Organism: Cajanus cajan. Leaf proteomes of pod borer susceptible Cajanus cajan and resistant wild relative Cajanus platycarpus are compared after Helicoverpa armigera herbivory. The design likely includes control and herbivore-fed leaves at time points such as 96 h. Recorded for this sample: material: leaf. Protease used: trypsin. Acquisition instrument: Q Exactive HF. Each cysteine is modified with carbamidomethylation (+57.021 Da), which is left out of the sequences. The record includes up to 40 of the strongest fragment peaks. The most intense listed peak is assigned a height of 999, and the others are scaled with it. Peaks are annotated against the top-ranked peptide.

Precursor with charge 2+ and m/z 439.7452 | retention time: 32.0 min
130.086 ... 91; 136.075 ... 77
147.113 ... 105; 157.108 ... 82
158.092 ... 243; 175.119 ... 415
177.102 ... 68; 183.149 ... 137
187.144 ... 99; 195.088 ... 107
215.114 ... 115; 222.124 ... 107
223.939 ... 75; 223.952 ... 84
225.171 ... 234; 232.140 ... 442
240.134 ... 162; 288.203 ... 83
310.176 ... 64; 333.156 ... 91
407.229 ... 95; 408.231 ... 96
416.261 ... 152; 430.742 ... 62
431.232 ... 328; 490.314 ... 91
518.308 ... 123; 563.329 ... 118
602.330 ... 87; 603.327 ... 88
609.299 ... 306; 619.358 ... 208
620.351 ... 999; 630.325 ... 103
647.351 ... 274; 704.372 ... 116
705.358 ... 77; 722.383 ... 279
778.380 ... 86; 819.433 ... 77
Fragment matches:
m/z 157.108: y1-H2O
m/z 158.092: y1-NH3
m/z 175.119: y1
m/z 215.114: y2-NH3
m/z 232.140: y2
m/z 430.742: precursor-H2O++
m/z 431.232: precursor-NH3++
m/z 490.314: a4
m/z 518.308: b4
m/z 609.299: y5
m/z 619.358: a5
m/z 630.325: b5-NH3
m/z 647.351: b5
m/z 704.372: b6
m/z 705.358: y6-NH3
m/z 722.383: y6
Leading candidate: RITFEGR
Posterior probability: 0.99
Formula: C38H63N13O11
Calculated monoisotopic mass: 877.4770 Da
Mass error: -1.3 ppm
Explained intensity: 49%
Cleavages seen: 5 of 6
From protein: aspartate-semialdehyde dehydrogenase (KK1_015996, A0A151T381)
Species: Cajanus cajan